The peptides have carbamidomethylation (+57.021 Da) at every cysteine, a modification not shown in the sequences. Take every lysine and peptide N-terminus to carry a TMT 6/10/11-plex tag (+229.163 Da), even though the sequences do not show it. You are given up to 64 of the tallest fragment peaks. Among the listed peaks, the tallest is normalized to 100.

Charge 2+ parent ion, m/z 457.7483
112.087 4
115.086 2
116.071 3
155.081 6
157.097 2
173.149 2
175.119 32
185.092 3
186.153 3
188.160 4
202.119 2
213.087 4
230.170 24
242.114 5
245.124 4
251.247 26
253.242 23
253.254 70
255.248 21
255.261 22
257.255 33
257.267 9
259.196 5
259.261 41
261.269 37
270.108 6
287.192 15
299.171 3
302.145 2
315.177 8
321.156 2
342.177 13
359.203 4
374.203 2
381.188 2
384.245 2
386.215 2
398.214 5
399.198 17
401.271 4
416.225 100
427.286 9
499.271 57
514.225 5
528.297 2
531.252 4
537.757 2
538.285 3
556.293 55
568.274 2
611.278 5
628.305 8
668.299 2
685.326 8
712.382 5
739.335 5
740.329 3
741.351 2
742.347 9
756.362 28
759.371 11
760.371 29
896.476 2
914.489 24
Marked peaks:
  175.119 y1
  359.203 y3
  416.225 y4
  531.252 y5
  628.305 y6
  287.192 b1
  384.245 b2
  499.271 b3
  556.293 b4
  245.124 y2-NH3
  342.177 y3-NH3
  398.214 y4-H2O
  399.198 y4-NH3
  514.225 y5-NH3
  611.278 y6-NH3
  538.285 b4-H2O
  259.196 a1
  528.297 a4
  914.489 precursor
  242.114 internal GPS
  270.108 internal PDG
  112.087 immonium R-NH3
  230.170 tag ion
Ranking:
  GPDGPSR (high)
Mods: only the fixed ones
Monoisotopic mass: 913.4820 Da
Mass error: +0.0 ppm
Explained intensity: 47%
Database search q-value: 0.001
Precursor neutral mass: 913.482 Da
Order not shown by the fragments: P5-S6

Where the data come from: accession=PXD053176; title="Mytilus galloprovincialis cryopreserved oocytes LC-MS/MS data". The biological material was derived from Mytilus galloprovincialis. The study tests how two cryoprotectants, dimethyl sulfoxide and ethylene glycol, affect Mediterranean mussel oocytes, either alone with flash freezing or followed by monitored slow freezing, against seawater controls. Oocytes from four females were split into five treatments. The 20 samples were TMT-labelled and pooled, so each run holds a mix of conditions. Digestion enzyme: trypsin. Mass spectrometer: LTQ Orbitrap Elite.